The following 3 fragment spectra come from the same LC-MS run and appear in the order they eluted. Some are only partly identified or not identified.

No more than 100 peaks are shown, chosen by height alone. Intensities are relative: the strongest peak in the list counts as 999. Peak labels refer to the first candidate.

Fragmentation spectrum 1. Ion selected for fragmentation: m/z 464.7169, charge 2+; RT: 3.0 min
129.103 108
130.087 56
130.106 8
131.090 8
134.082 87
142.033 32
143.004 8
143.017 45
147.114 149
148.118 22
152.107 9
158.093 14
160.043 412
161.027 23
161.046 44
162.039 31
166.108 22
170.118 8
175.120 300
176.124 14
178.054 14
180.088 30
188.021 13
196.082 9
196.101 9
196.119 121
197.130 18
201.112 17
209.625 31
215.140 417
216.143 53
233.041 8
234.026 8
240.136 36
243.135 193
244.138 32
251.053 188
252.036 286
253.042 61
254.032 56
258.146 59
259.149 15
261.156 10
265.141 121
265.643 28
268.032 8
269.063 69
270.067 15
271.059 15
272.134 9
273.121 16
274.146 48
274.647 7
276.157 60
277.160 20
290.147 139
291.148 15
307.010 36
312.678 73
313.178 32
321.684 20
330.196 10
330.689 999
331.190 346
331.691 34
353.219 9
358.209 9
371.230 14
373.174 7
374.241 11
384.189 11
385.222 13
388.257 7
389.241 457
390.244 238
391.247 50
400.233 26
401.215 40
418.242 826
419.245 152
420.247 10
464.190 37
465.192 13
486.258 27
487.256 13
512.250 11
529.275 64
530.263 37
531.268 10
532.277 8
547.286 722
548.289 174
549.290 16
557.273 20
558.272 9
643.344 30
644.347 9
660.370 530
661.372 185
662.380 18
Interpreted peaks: nothing assigned
Interpretation: none found

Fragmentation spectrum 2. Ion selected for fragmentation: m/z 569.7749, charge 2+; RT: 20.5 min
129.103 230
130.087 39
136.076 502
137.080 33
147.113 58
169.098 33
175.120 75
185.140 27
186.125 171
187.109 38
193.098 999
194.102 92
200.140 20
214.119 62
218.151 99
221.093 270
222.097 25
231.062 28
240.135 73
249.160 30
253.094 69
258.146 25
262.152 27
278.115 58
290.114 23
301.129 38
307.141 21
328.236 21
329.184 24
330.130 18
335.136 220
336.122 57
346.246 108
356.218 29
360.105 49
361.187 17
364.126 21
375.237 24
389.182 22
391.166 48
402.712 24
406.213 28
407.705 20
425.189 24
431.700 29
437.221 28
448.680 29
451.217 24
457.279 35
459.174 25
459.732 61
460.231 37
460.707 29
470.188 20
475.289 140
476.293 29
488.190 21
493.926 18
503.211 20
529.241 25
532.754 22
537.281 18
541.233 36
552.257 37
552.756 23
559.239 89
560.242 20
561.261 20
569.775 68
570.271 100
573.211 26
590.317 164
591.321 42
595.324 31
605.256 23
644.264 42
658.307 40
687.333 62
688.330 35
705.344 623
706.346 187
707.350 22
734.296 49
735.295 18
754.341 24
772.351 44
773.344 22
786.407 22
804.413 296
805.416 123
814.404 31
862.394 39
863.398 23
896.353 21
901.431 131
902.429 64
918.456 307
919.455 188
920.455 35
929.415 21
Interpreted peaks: nothing assigned
Interpretation: no confident match

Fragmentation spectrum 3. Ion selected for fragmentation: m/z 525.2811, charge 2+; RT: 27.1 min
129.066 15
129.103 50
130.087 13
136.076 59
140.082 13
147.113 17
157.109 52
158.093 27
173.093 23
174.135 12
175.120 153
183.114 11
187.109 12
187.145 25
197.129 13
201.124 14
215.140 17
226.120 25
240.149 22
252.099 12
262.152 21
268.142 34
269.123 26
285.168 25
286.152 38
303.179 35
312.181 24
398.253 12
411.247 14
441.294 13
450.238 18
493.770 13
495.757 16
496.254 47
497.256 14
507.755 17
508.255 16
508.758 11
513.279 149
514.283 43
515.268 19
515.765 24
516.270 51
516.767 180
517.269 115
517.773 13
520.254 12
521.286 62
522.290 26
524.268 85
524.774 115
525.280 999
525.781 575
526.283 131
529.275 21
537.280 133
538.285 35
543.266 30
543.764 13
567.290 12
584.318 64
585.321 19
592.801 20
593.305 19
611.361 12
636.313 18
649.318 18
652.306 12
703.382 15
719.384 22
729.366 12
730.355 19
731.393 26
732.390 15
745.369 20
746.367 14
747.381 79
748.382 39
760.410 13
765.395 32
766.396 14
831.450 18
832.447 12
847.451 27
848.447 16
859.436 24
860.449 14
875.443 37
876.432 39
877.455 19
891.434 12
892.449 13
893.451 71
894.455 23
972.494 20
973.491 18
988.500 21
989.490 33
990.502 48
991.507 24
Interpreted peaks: 129.066: AG internal | 136.076: immonium Y | 157.109: y(1)-H2O | 158.093: y(1)-NH3 | 175.120: y(1) | 285.168: y(3)-H2O | 286.152: y(3)-NH3 | 303.179: y(3) | 496.254: b(4)-NH3 | 497.256: b(4)-NH3 isotope | 513.279: b(4) | 514.283: b(4) isotope | 516.270: prec-H2O 2+ | 516.767: prec-NH3 2+ | 517.269: prec-NH3 2+ isotope | 517.773: prec-NH3 2+ 2nd isotope | 520.254: y(5)-NH3 | 525.280: prec 2+ | 525.781: prec 2+ isotope | 526.283: prec 2+ 2nd isotope | 537.280: y(5) | 538.285: y(5) isotope | 567.290: b(5)-NH3 | 584.318: b(5) | 585.321: b(5) isotope | 719.384: a(6) | 729.366: b(6)-H2O | 730.355: b(6)-NH3 | 747.381: b(6) | 748.382: b(6) isotope | 847.451: a(8) | 848.447: a(8) isotope | 875.443: b(8) | 876.432: y(8)-NH3 | 893.451: y(8) | 894.455: y(8) isotope
Interpretation: RDLQAYAGR
Chance of being right: 75%
Alternatives: another sequence or form, probability 25%

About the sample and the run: Biological source: Homo sapiens. Recorded for this sample: material: lens fiber cells; extract: urea-insoluble fraction; lens region: outer nucleus. Cleavage enzyme: trypsin. Instrument: Q Exactive, HCD.